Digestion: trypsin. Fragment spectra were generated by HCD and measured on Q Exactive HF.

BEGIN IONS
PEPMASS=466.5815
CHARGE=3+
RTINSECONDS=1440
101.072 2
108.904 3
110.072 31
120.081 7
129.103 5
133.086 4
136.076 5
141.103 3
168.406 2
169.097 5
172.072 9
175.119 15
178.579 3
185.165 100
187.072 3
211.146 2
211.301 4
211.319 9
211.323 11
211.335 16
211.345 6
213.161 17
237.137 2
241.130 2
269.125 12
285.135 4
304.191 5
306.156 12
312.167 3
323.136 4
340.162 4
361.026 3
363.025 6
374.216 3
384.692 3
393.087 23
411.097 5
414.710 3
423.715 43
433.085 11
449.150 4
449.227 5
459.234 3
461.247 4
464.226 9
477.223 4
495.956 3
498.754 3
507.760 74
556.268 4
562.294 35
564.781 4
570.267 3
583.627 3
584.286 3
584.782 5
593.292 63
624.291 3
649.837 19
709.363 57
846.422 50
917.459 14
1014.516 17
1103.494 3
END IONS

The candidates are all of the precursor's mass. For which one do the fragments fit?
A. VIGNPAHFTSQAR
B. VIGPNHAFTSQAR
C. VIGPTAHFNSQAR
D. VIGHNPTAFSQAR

A, VIGNPAHFTSQAR. Matched fragment ions of the b and y series: 15 for A, 11 for B, 7 for C and 7 for D.

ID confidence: 99%
Ions assigned: 175.119 -> y1, 374.216 -> y3, 461.247 -> y4, 562.294 -> y5, 709.363 -> y6, 846.422 -> y7, 423.715 -> y7^2+, 917.459 -> y8, 459.234 -> y8^2+, 1014.516 -> y9, 507.760 -> y9^2+, 564.781 -> y10^2+, 593.292 -> y11^2+, 649.837 -> y12^2+, 213.161 -> b2, 414.710 -> y7-H2O^2+, 498.754 -> y9-H2O^2+, 556.268 -> y10-NH3^2+, 584.286 -> y11-H2O^2+, 584.782 -> y11-NH3^2+, 185.165 -> a2, 141.103 -> PA-CO internal, 169.097 -> PA internal, 172.072 -> GN internal, 269.125 -> GNP internal, 285.135 -> HF internal, 306.156 -> PAH internal, 340.162 -> GNPA internal, 101.072 -> imm(Q), 110.072 -> imm(H), 120.081 -> imm(F)